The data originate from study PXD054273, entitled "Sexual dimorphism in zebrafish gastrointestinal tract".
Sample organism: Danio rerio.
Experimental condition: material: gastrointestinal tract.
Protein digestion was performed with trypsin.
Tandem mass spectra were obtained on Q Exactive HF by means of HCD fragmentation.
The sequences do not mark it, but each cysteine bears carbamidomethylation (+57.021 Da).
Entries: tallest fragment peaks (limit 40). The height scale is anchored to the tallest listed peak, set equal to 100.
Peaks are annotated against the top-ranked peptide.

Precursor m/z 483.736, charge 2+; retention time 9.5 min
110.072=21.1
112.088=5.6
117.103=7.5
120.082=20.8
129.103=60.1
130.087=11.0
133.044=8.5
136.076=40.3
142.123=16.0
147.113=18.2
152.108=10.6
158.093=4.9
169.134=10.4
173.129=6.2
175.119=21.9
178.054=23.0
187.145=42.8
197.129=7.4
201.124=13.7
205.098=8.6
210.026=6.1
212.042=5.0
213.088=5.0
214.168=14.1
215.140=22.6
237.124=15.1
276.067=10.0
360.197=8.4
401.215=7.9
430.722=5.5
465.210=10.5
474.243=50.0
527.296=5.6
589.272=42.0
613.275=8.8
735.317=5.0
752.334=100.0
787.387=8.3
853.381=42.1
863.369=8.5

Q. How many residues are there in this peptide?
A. 8 residues.

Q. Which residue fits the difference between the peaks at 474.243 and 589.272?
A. Between the peaks lies a gap of 115.029, matching aspartate (D), for which the residue mass is 115.027.

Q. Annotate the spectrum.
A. y1 175.119 | y3 360.197 | y4 474.243 | y5 589.272 | y6 752.334 | y7 853.381 | b2 215.140 | y1-NH3 158.093 | y6-NH3 735.317 | b2-H2O 197.129 | a2 187.145 | R-NH3 immonium 112.088 | Y immonium 136.076

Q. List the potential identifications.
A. LTYDNGQR
Match confidence: very high

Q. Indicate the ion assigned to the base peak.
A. What appears at m/z 752.334 is y6, namely the last 6 residues (YDNGQR), charge 1+.

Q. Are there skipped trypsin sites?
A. No.

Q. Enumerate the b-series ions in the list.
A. b2.